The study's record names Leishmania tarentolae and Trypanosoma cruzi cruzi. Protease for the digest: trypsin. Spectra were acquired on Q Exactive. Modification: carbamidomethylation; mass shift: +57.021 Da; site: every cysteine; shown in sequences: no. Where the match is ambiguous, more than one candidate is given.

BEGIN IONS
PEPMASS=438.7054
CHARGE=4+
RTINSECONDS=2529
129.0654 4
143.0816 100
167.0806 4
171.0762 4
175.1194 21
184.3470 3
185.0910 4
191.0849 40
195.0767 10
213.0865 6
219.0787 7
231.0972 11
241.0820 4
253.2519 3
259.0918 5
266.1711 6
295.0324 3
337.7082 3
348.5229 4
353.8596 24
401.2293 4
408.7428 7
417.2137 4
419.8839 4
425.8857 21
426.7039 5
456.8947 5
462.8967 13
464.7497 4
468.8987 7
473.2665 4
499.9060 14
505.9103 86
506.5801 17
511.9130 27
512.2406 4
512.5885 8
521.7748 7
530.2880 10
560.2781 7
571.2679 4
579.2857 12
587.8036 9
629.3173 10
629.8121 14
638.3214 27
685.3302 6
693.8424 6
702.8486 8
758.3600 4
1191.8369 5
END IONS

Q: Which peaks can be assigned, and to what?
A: y1 +R 175.1194; y4²⁺ +ISR 266.1711; y6²⁺ +RE 408.7428; y7²⁺ +E 473.2665; y8²⁺ +N 530.2880; y8³⁺ 353.8596; y9²⁺ +D 587.8036; y10²⁺ +T 638.3214; y10³⁺ 425.8857; y11²⁺ +E 702.8486; y11³⁺ 468.8987; y12³⁺ +E 511.9130; b2 +SM 219.0787; y3-NH3 401.2293; y7-NH3²⁺ 464.7497; y8-NH3²⁺ 521.7748; y9-NH3²⁺ 579.2857; y10-H2O²⁺ 629.3173; y10-NH3²⁺ 629.8121; y11-H2O²⁺ 693.8424; y12-H2O²⁺ 758.3600; a2 191.0849; int ET-H2O 213.0865; int ET 231.0972; int EE-H2O 241.0820; int EE 259.0918

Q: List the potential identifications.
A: SMEETDNEREISRR (almost certain)

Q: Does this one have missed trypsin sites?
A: It contains 2, located after R9 and R13.